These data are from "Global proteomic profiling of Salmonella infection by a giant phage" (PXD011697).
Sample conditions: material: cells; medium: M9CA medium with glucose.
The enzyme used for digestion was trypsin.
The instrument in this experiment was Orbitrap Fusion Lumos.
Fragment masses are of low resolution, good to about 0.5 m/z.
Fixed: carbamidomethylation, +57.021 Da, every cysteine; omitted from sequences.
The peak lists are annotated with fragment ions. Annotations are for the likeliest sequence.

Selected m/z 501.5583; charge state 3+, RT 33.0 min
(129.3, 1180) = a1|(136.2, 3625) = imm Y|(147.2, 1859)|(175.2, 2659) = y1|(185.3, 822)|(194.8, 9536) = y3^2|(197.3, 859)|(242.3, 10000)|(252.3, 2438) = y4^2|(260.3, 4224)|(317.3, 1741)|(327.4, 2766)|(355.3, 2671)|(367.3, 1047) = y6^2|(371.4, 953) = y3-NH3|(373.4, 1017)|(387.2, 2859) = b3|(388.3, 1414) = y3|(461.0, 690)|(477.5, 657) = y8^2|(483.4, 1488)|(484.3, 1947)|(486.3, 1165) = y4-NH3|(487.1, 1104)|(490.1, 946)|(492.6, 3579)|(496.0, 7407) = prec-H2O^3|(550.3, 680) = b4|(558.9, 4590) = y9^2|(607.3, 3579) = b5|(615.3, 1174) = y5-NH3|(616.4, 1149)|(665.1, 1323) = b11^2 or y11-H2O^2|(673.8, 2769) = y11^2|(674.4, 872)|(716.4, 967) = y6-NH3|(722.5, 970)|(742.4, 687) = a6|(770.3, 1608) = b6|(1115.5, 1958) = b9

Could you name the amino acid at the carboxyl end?
That is arginine (R).

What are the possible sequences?
RDDYGYTEDGRR [confident]

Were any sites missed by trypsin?
Cleavage did not occur after R1 and R11; the total is 2.

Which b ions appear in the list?
b3, b4, b5, b6 and b9.

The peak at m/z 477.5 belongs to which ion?
The ion at m/z 477.5 is y8^2, corresponding to the last 8 residues (GYTEDGRR), charge 2+.